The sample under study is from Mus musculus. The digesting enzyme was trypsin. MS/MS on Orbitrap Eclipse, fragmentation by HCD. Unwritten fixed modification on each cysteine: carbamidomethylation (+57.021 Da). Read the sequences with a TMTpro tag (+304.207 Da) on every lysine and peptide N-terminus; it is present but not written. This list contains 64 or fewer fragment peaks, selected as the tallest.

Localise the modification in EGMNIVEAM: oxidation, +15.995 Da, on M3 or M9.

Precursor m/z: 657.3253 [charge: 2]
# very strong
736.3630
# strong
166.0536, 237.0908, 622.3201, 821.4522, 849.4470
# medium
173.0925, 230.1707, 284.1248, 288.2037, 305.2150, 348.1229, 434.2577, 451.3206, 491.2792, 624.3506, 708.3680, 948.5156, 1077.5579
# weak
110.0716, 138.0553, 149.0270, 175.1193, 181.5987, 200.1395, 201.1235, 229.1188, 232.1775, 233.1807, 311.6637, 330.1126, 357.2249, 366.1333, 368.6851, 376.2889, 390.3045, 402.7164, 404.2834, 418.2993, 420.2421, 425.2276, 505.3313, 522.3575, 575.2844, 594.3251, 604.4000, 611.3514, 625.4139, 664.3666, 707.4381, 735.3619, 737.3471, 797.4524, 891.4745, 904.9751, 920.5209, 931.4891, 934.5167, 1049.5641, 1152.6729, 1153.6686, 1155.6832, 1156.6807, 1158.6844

Placement on M9 fits y1 at 166.0536, b4 at 736.3630 and b5 at 849.4470; placement on M3 does not. So it is M9: EGMNIVEAM[Oxidation].

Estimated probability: 99%
Matched peaks: {"166.0536": "y1", "173.0925": "y2-64", "201.1235": "VE-28 internal", "229.1188": "VE internal", "237.0908": "y2", "305.2150": "whole tag", "348.1229": "y3-18", "366.1333": "y3", "434.2577": "b1", "491.2792": "b2", "594.3251": "a3", "622.3201": "b3", "708.3680": "a4", "736.3630": "b4", "821.4522": "a5", "849.4470": "b5", "920.5209": "a6", "931.4891": "b6-17", "948.5156": "b6", "1049.5641": "a7", "1077.5579": "b7"}